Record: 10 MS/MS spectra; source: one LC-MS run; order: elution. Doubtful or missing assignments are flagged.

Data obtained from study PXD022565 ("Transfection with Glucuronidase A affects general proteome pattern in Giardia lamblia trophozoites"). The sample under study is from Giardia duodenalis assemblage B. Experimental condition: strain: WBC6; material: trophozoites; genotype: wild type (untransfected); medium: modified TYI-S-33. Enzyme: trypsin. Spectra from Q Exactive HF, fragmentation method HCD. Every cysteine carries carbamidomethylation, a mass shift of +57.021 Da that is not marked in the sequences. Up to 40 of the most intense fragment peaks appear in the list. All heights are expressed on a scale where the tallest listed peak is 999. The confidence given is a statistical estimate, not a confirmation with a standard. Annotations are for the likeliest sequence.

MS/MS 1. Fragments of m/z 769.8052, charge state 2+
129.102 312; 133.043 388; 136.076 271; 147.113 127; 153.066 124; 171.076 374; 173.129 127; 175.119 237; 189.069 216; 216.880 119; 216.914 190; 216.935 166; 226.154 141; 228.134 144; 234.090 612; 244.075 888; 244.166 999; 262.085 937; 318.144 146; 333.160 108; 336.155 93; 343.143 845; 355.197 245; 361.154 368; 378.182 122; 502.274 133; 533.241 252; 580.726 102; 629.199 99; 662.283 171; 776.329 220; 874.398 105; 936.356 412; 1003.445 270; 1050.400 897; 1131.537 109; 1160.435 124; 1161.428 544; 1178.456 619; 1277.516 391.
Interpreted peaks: 244.166 (y2), 262.085 (b2), 1050.400 (y8), 244.075 (b2-H2O), 343.143 (b3-H2O), 1178.456 (y9), 234.090 (a2), 1161.428 (y9-NH3), 936.356 (y7), 1277.516 (y10), 133.043 (a1), 361.154 (b3), 129.102 (y1-H2O), 533.241 (y4), 355.197 (y3-H2O), 776.329 (y6), 662.283 (y5), 228.134 (internal VQ), 226.154 (y2-H2O), 147.113 (y1), 1160.435 (y9-H2O), 333.160 (a3), 580.726 (y9-H2O 2+)
Possible identities:
  CTVQNCNECEPK (firm)
Bond coverage: 9 of 11

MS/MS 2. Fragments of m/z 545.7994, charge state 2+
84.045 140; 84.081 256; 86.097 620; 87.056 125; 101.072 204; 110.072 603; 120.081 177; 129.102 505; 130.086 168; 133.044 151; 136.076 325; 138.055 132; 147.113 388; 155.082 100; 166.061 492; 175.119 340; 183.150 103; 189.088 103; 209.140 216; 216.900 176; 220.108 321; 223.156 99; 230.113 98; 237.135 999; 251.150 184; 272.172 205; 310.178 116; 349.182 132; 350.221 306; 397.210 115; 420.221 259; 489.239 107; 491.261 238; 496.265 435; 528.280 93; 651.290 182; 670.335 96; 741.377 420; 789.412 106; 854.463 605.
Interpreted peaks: 237.135 (b2), 86.097 (immonium L/I), 854.463 (y8), 110.072 (immonium H), 129.102 (y1-H2O), 496.265 (y9 2+), 741.377 (y7), 147.113 (y1), 136.076 (immonium Y), 350.221 (b3), 84.081 (immonium K-NH3), 209.140 (a2), 251.150 (internal HL), 130.086 (y1-NH3), 310.178 (y2), 397.210 (y3), 223.156 (internal HL-CO), 670.335 (y6)
Possible identities:
  VHLATATSYK (firm)
Bond coverage: 7 of 9
Likely co-fragmented peptide: TSTQAPLNGDCAASSR (3+, m/z 545.92): 175.119 (y1), 189.088 (b2), 349.182 (y3), 420.221 (y4), 491.261 (y5), 651.290 (y6)

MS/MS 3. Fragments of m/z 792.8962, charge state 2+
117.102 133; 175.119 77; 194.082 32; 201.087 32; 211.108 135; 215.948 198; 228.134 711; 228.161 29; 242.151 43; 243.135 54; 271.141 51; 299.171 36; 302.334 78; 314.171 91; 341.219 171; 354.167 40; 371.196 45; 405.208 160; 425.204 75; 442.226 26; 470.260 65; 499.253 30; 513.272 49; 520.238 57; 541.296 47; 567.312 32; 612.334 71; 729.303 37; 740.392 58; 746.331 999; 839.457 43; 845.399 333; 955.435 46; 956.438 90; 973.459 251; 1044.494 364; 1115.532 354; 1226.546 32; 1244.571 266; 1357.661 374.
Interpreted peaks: 746.331 (y6), 228.134 (b2), 1357.661 (y12), 1044.494 (y9), 1115.532 (y10), 845.399 (y7), 1244.571 (y11), 973.459 (y8), 341.219 (b3), 405.208 (y3), 211.108 (b2-NH3), 314.171 (internal LEA), 956.438 (y8-NH3), 175.119 (y1), 612.334 (b6), 470.260 (b4), 740.392 (b7), 520.238 (y4), 243.135 (internal LE), 271.141 (internal AAQ), 541.296 (b5), 839.457 (b8), 242.151 (internal QL), 729.303 (y6-NH3), 299.171 (internal AQV), 201.087 (internal EA), 442.226 (internal QLEA)
Possible identities:
  VQLEAAQVPEDTER (firm)
Bond coverage: 10 of 13

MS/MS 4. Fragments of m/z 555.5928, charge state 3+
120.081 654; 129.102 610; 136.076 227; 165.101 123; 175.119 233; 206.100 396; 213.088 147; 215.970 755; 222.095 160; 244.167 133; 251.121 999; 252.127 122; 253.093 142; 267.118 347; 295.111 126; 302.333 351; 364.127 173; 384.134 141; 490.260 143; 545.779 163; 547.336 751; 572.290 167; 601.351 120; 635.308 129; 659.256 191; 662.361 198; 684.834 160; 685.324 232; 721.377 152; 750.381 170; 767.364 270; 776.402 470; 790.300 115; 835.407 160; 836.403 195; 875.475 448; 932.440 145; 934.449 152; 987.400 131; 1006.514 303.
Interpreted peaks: 251.121 (a2), 547.336 (y4), 120.081 (immonium F), 129.102 (y1-H2O), 776.402 (y6), 875.475 (y7), 1006.514 (y8), 767.364 (y12 2+), 685.324 (y11-NH3 2+), 662.361 (y5), 659.256 (b5), 572.290 (y9 2+), 684.834 (y11-H2O 2+), 253.093 (internal DH), 384.134 (internal DHM), 244.167 (y2), 790.300 (b6)
Possible identities:
  MFQDHMVNDFRPK (firm)
Bond coverage: 8 of 12
Protein: Gamma giardin (QR46_3560, A0A132NQX6)
Protein positions: 60-72

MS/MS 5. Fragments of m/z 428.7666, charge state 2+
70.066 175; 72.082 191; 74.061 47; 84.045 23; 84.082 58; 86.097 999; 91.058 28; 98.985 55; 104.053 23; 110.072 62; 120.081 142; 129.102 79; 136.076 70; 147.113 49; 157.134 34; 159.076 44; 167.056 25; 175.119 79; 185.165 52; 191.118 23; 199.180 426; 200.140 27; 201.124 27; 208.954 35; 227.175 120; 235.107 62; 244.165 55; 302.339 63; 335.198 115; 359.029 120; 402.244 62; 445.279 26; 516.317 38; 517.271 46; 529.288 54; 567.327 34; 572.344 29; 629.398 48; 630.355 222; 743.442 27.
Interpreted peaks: 86.097 (immonium L/I), 199.180 (a2), 630.355 (y5), 227.175 (b2), 175.119 (y1), 402.244 (y3), 517.271 (y4), 743.442 (y6)
Possible identities:
  LILDNIR (firm)
Bond coverage: 5 of 6
Protein: Uncharacterized protein (QR46_1109, A0A132NXU6)
Protein positions: 143-149

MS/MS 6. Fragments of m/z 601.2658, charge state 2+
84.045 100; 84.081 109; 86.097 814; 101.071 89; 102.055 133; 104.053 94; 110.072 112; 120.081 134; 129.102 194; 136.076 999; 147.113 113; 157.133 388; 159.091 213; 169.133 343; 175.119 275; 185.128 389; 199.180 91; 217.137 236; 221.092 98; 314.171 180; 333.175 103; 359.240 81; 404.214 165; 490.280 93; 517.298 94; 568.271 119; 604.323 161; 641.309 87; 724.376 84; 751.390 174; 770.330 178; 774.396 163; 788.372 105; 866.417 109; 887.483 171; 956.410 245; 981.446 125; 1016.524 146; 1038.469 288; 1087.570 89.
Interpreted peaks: 136.076 (immonium Y), 86.097 (immonium L/I), 1038.469 (y9), 175.119 (y1), 751.390 (y6), 604.323 (y5), 120.081 (immonium F), 981.446 (y8), 866.417 (y7), 221.092 (b2), 104.053 (immonium M), 490.280 (y4), 359.240 (y3)
Possible identities:
  YGDDFNMALR (good)
Bond coverage: 8 of 9
Likely co-fragmented peptide: LAELEQLAADK (2+, m/z 600.83): 147.113 (y1), 185.128 (b2), 314.171 (b3), 333.175 (y3), 404.214 (y4), 517.298 (y5), 774.396 (y7), 887.483 (y8), 1016.524 (y9)

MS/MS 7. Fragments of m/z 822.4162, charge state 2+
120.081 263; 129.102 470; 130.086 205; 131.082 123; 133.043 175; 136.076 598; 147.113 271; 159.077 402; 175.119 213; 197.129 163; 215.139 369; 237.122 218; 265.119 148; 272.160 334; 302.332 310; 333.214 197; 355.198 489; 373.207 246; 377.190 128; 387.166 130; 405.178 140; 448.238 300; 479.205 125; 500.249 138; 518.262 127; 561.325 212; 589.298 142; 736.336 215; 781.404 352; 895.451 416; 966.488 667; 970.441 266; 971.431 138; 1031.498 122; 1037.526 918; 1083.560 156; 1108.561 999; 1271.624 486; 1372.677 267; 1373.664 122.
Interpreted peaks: 1108.561 (y11), 1037.526 (y10), 966.488 (y9), 136.076 (immonium Y), 355.198 (b4-H2O), 1271.624 (y12), 129.102 (y1-H2O), 895.451 (y8), 159.077 (b2), 215.139 (internal LT), 781.404 (y7), 272.160 (b3), 448.238 (y4), 147.113 (y1), 1372.677 (y13), 373.207 (b4), 237.122 (internal TY-CO), 561.325 (y5), 130.086 (y1-NH3), 333.214 (y3), 197.129 (internal LT-H2O), 265.119 (internal TY), 589.298 (b6-H2O), 518.262 (b5-H2O), 131.082 (a2)
Possible identities:
  SALTYAAANGYIDSVK (firm)
Bond coverage: 12 of 15
Protein: Protein 21.1 (QR46_3056, A0A132NSD1)
Protein positions: 134-149

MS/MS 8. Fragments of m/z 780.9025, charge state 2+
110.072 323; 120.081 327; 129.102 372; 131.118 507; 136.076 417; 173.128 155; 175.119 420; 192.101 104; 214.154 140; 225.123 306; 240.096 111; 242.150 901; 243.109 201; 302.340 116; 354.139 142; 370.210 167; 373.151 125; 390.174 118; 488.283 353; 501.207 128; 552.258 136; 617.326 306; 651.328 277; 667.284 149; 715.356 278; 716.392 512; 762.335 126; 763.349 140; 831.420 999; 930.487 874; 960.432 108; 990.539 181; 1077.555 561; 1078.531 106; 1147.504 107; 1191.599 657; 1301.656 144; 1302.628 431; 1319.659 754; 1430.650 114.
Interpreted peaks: 831.420 (y7), 242.150 (b2), 930.487 (y8), 1319.659 (y11), 1191.599 (y10), 1077.555 (y9), 716.392 (y6), 1302.628 (y11-NH3), 175.119 (y1), 488.283 (y4), 120.081 (immonium F), 225.123 (b2-NH3), 617.326 (y5), 715.356 (y12-H2O 2+), 651.328 (y11-H2O 2+), 243.109 (internal QN), 370.210 (b3), 1301.656 (y11-H2O), 214.154 (a2), 390.174 (internal QNF)
Possible identities:
  IQQNFVDVEALER (firm)
Bond coverage: 9 of 12
Protein: Ankyrin repeat protein (QR46_2434, A0A132NV37)
Protein positions: 403-415

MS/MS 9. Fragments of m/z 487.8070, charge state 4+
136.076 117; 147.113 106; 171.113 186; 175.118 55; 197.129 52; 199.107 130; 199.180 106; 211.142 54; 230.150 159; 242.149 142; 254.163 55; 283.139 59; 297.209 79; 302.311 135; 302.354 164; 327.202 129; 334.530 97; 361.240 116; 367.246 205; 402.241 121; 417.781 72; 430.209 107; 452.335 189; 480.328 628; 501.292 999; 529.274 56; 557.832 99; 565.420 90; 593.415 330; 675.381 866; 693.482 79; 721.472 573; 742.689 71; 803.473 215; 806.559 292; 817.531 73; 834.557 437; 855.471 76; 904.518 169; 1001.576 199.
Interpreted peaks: 501.292 (y9 2+), 675.381 (y6), 480.328 (b4), 721.472 (b6), 834.557 (b7), 593.415 (b5), 806.559 (a7), 803.473 (y7), 367.246 (b3), 1001.576 (y9), 452.335 (a4), 171.113 (internal PT-CO), 904.518 (y8), 230.150 (internal TK), 242.149 (internal LQ), 199.107 (internal PT), 327.202 (internal PTK), 402.241 (y7 2+), 361.240 (b6 2+), 430.209 (internal PGQF), 147.113 (y1), 557.832 (y10 2+), 334.530 (y9 3+), 565.420 (a5), 297.209 (b5 2+), 817.531 (b7-NH3), 417.781 (b7 2+), 283.139 (internal PGQ), 529.274 (internal PGQFV), 254.163 (b2), 175.118 (b3-H2O 2+), 211.142 (internal PL), 197.129 (y3 2+)
Possible identities:
  RPLILQLIPTKPGQFVK (firm)
Bond coverage: 12 of 16
Protein: Dynamin GTPase (QR46_4229, A0A132NNZ5)
Protein positions: 71-87

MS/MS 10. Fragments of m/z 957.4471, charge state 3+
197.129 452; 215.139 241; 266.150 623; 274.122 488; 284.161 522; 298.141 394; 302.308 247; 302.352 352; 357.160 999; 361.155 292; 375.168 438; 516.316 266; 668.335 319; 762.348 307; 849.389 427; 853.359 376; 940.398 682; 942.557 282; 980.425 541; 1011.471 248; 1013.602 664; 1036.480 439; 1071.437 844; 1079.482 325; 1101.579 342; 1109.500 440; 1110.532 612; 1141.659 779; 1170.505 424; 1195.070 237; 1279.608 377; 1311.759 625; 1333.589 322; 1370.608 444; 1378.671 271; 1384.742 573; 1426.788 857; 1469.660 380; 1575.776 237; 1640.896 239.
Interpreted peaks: 357.160 (b3-H2O), 1071.437 (y9), 940.398 (y8), 197.129 (b2-H2O), 1370.608 (y12), 1109.500 (b20-NH3 2+), 375.168 (b3), 1170.505 (y10), 853.359 (y7), 361.155 (internal SCL), 215.139 (b2)
Possible identities:
  LTCPTYGDLNH[Oxidation]LVSLVMSGCTSCLR (tentative)
  LTCP[Oxidation]TYGDLNHLVSLVMSGCTSCLR (speculative)
Protein: Tubulin beta chain (QR46_4886, A0A132NM57)
Protein positions: 217-241